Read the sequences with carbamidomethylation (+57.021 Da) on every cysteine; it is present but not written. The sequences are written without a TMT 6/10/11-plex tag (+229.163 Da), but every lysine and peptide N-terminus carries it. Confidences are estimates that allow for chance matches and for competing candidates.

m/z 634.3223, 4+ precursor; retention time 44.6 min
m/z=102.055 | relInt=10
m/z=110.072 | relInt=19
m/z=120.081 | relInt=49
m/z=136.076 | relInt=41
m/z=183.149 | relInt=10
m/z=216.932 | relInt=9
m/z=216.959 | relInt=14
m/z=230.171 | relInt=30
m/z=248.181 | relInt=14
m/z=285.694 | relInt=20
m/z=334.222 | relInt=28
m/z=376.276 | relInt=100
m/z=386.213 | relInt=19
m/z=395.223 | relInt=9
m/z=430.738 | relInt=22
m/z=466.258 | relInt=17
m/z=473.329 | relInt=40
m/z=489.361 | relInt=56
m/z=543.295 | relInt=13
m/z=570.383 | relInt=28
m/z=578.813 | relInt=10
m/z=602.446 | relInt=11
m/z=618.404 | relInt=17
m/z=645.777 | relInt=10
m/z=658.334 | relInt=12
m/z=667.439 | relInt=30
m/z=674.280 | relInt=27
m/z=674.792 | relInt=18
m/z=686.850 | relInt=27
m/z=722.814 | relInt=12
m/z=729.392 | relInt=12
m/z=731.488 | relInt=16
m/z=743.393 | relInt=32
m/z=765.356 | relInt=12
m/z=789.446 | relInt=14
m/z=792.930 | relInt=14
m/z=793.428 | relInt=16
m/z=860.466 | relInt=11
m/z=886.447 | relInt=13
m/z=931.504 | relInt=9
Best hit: THGMMVCEDGPIFYPPPK
Est. probability: 0.90
PTMs: only the fixed ones | Formula: C109[13C]8H178N24[15N]2O30S3 | Monoisotopic mass: 2533.2573 Da | From protein: Rnaset2 protein (Rnaset2, B5DF79) | Position in protein: 309-326 | Observed mass: 2533.260 Da | Residues the ladder does not order: T1-V6, C7-D9, G10-P11, I12-Y14
Peak annotations: {"376.28": "y1", "120.08": "imm F", "136.08": "imm Y", "473.33": "y2", "230.17": "intact tag", "667.44": "y4", "570.38": "y3", "334.22": "y4^2+", "285.69": "y3^2+", "110.07": "imm H", "886.45": "b6", "722.81": "b11^2+", "102.06": "imm E", "645.78": "b9^2+"}

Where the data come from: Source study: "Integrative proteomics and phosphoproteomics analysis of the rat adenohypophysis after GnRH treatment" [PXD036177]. The specimen is from Rattus norvegicus. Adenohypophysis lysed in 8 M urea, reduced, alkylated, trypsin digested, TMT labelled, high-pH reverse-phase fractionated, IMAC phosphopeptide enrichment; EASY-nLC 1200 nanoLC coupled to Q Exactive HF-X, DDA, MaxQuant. Sample conditions: material: adenohypophysis; multiplexed conditions: negative control and GnRH (gonadorelin) treated. Protease: trypsin. Spectra were acquired by HCD fragmentation.